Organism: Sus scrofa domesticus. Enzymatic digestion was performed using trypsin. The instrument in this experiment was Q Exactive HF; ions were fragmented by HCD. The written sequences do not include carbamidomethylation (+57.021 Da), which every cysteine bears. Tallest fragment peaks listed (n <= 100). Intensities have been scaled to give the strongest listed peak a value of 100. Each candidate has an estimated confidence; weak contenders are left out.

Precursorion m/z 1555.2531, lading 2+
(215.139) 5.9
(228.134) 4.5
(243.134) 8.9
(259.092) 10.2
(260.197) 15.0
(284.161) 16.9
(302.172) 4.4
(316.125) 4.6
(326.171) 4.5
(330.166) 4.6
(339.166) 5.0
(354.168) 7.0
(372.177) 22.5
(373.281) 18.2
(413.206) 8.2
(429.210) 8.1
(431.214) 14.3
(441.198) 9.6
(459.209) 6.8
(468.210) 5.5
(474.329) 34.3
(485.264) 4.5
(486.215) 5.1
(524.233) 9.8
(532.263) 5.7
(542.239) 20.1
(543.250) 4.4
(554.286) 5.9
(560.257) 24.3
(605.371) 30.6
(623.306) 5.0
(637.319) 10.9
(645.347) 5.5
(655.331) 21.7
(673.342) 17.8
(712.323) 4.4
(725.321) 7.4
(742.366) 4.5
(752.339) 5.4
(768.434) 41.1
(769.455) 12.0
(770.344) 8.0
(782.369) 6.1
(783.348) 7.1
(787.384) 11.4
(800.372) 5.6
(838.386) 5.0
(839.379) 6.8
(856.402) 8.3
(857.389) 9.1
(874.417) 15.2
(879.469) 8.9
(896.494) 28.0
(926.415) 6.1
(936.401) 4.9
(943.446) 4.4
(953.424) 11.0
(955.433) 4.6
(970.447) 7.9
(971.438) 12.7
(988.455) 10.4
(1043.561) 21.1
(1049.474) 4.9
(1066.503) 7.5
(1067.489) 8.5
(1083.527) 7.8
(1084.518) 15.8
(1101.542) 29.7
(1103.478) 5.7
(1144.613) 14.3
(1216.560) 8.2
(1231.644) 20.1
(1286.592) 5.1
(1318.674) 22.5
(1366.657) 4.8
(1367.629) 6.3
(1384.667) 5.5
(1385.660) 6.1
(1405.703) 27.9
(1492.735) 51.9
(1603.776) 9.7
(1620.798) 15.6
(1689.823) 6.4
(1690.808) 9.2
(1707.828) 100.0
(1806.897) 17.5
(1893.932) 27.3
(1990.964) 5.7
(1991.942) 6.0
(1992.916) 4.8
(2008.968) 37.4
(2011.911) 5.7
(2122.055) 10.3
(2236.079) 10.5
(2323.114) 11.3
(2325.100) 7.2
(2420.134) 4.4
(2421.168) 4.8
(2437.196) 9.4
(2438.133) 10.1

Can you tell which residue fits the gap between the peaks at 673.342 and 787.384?
That is a gap of 114.042, so it matches asparagine (N) (residue mass 114.043).

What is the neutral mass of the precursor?
Result 3108.492 Da; calc: (m/z − 1.00728) × 2.

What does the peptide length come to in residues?
It contains 28 residues.

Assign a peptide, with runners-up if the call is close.
1. TSIEELNSNIDSVSQSSSSTFQYMTLLK | 99%

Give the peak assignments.
260.197 (y2 +LK); 373.281 (y3 +L); 474.329 (y4 +T); 605.371 (y5 +M); 768.434 (y6 +Y); 896.494 (y7 +Q); 1043.561 (y8 +F); 1144.613 (y9 +T); 1231.644 (y10 +S); 1318.674 (y11 +S); 1405.703 (y12 +S); 1492.735 (y13 +S); 1620.798 (y14 +Q); 1707.828 (y15 +S); 1806.897 (y16 +V); 1893.932 (y17 +S); 2008.968 (y18 +D); 2122.055 (y19 +I); 2236.079 (y20 +N); 2323.114 (y21 +S); 302.172 (b3 +TSI); 431.214 (b4 +E); 560.257 (b5 +E); 673.342 (b6 +L); 787.384 (b7 +N); 874.417 (b8 +S); 988.455 (b9 +N); 1101.542 (b10 +I); 1216.560 (b11 +D); 879.469 (y7-NH3); 1603.776 (y14-NH3); 1689.823 (y15-H2O); 1690.808 (y15-NH3); 1990.964 (y18-H2O); 1991.942 (y18-NH3); 2420.134 (y22-NH3); 284.161 (b3-H2O); 413.206 (b4-H2O); 655.331 (b6-H2O); 856.402 (b8-H2O); 857.389 (b8-NH3); 970.447 (b9-H2O); 971.438 (b9-NH3); 1083.527 (b10-H2O); 1084.518 (b10-NH3); 1384.667 (b13-H2O); 532.263 (a5); 645.347 (a6); 215.139 (internal-TL); 228.134 (internal-LN); 243.134 (internal-IE); 259.092 (internal-EE); 316.125 (internal-NSN); 330.166 (internal-SIE); 354.168 (internal-IEE-H2O); 372.177 (internal-IEE); 429.210 (internal-LNSN); 459.209 (internal-SIEE); 485.264 (internal-IEEL); 1385.660 (b13-H2O M+1)

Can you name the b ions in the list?
b3, b4, b5, b6, b7, b8, b9, b10 and b11.